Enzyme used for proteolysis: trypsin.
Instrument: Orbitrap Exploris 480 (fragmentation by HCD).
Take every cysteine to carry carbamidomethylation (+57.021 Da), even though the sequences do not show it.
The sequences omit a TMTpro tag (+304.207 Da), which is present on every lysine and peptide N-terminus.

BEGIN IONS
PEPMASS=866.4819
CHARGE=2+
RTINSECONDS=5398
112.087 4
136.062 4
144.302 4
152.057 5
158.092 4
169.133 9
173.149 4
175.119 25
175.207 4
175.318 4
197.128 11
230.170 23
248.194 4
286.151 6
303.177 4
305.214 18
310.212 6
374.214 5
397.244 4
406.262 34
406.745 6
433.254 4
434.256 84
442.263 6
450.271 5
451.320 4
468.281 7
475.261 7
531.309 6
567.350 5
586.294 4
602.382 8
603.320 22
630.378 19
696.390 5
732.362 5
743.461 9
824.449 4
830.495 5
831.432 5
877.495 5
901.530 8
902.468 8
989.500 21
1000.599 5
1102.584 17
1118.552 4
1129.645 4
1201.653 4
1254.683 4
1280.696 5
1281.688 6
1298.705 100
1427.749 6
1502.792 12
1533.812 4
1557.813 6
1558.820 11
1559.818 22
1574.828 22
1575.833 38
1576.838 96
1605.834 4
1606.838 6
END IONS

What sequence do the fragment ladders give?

The precursor is at m/z 866.4819, its charge is 2+, and its neutral mass is 1730.949 Da.

y ions in order from the C-terminus, measured from water plus a proton (19.018):
y1 175.119: +156.101 = R
y2 303.177: +128.058 = Q
y3 374.214: +71.037 = A
y4 475.261: +101.047 = T
y5 603.320: +128.059 = Q
y6 732.362: +129.042 = E
y7 831.432: +99.070 = V
y8 902.468: +71.036 = A
y9 989.500: +87.032 = S
y10 1102.584: +113.084 = L/I
y11 1201.653: +99.069 = V
y12 1298.705: +97.052 = P
Remainder from the last y ion to MH+: 433.25 = E with the terminal +304.21

b ladder as read from the N-terminus, with a proton (1.007) as the base:
b1 434.256: +433.249 = E with the terminal +304.21
b2 531.309: +97.053 = P
b3 630.378: +99.069 = V
b4 743.461: +113.083 = L/I
b5 830.495: +87.034 = S
b6 901.530: +71.035 = A
b7 1000.599: +99.069 = V
b8 1129.645: +129.046 = E

The match is the peptide EPVISAVEQTAQR. Its calculated mass is 1730.949 Da. The ladders do not distinguish L from I.

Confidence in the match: 0.99
Identified fragments: {"imm R-NH3": 112.087, "y1-NH3": 158.092, "internal PV-CO": 169.133, "y1": 175.119, "internal PV": 197.128, "y2-NH3": 286.151, "y2": 303.177, "cleaved tag": 305.214, "internal PVI": 310.212, "y3": 374.214, "internal PVIS": 397.244, "a1": 406.262, "b1": 434.256, "internal PVISA": 468.281, "y4": 475.261, "b2": 531.309, "internal PVISAV": 567.350, "y5-NH3": 586.294, "a3": 602.382, "y5": 603.320, "b3": 630.378, "y6": 732.362, "b4": 743.461, "b5": 830.495, "y7": 831.432, "b6": 901.530, "y8": 902.468, "y9": 989.500, "b7": 1000.599, "y10": 1102.584, "b8": 1129.645, "y11": 1201.653, "y12-H2O": 1280.696, "y12-NH3": 1281.688, "y12": 1298.705}